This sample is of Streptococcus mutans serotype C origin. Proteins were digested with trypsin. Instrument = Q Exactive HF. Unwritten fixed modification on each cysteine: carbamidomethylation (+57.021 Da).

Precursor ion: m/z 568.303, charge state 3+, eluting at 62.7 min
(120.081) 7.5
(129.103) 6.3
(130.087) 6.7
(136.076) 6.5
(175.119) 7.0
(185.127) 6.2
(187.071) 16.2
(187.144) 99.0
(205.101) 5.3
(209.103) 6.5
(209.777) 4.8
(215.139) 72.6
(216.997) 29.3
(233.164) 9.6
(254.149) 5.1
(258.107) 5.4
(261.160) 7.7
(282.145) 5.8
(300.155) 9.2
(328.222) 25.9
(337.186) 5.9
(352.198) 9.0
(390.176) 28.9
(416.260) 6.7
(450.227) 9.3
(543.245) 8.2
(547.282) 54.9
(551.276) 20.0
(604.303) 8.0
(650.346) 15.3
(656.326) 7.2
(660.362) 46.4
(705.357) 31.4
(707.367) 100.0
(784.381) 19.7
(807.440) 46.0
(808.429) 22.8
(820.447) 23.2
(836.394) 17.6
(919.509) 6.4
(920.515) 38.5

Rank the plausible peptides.
VQEEGLQVIGVTTSSR
Match probability: 99%

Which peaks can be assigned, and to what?
707.367: y7, 820.447: y8, 551.276: y5, 784.381: b7, 650.346: y6, 450.227: y4, 300.155: internal EGL, 543.245: b5, 656.326: b6, 175.119: y1, 919.509: y9, 282.145: internal EGL-H2O

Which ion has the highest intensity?
The peak at m/z 707.367 is assigned to y7, which represents the last 7 residues (GVTTSSR), charge 1+.

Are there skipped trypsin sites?
Zero.

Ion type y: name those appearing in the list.
y1, y4, y5, y6, y7, y8 and y9.

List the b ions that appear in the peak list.
b5, b6 and b7.